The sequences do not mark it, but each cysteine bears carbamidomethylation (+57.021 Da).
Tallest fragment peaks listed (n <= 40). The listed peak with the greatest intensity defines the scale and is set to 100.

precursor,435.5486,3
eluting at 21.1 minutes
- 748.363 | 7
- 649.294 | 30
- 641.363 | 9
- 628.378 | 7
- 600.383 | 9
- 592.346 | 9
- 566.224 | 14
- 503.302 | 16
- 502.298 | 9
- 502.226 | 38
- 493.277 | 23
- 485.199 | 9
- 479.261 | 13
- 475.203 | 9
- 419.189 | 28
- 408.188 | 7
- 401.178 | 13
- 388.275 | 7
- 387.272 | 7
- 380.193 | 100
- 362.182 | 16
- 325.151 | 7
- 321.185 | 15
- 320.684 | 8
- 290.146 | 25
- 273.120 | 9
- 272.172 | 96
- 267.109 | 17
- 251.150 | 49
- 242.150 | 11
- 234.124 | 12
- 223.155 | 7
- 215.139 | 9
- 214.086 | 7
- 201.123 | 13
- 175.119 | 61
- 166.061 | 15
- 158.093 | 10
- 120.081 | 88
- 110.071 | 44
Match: IHEIVFM(ox)EDR
Chance of being right: 0.99
Mods: oxidation on M7 | Theoretical neutral mass: 1303.6231 Da | Precursor mass error: +0.7 ppm | Intensity explained: 68% | Precursor neutral mass: 1303.624 Da | Order not fixed by the main ion series: I1-H2
Explained peaks: 175.119 y1; 290.146 y2; 419.189 y3; 566.224 y4; 251.150 b2; 380.193 b3; 493.277 b4; 592.346 b5; 158.093 y1-17; 273.120 y2-17; 401.178 y3-18; 502.226 y4-64; 649.294 y5-64; 748.363 y6-64; 362.182 b3-18; 223.155 a2; 267.109 internal HE; 479.261 internal HEIV; 110.071 immonium H; 120.081 immonium F

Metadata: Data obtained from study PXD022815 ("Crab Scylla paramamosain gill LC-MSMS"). Organism(s): Scylla paramamosain. Proteolytic enzyme: trypsin. The spectra come from Orbitrap Fusion Lumos, and fragmentation was by HCD.